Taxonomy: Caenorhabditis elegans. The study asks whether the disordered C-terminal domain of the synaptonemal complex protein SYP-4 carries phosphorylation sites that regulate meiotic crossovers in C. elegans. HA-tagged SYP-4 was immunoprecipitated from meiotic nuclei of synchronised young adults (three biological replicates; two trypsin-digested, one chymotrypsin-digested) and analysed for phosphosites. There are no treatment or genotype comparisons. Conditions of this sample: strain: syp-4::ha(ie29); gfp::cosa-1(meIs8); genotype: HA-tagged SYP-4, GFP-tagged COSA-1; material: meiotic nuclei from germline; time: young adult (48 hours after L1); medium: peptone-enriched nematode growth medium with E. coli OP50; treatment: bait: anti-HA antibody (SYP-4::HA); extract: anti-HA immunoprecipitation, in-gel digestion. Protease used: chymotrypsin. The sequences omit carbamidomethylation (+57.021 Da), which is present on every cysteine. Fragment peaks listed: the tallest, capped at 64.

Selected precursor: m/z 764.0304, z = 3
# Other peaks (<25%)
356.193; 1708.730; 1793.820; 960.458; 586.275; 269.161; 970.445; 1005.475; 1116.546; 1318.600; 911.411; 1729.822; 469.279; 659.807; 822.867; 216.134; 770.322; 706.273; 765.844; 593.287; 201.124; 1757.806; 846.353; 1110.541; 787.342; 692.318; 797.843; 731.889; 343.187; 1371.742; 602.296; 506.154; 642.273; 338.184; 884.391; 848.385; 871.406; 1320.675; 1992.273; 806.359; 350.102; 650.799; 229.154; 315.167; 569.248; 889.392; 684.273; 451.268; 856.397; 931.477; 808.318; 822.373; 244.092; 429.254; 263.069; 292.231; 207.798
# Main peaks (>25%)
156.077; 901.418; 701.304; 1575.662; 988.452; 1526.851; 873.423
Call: RWQDDSLSKSDM[Oxidation]ENIISIH (0.99)
Elemental formula: C96H152N28O35S
Calculated monoisotopic mass: 2289.0696 Da
Precursor mass error: -0.1 ppm
Backbone bonds with an ion: 14 of 18
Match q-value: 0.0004
Species: Caenorhabditis elegans
Precursor neutral mass: 2289.069 Da
Interpreted peaks: 156.08 (y1), 901.42 (b7), 701.30 (b5), 988.45 (b8), 873.42 (a7), 356.19 (y3), 1708.73 (b14), 960.46 (a8), 586.28 (b4), 269.16 (y2), 970.45 (b8-18), 1116.55 (b9), 1318.60 (b11), 911.41 (b15(2+)), 469.28 (y4), 659.81 (b11(2+)), 216.13 (internal-SK), 770.32 (b6-18), 593.29 (b10-18(2+)), 201.12 (internal-SL), 1757.81 (b15-64), 846.35 (b14-17(2+)), 1110.54 (y10-64), 797.84 (b13(2+)), 343.19 (b2), 602.30 (b10(2+)), 506.15 (internal-DM[Oxidation]EN), 338.18 (y3-18), 884.39 (b7-17), 350.10 (internal-SDM[Oxidation]), 650.80 (b11-18(2+)), 569.25 (b4-17), 684.27 (b5-17), 451.27 (y4-18), 244.09 (internal-QD), 263.07 (internal-DM[Oxidation])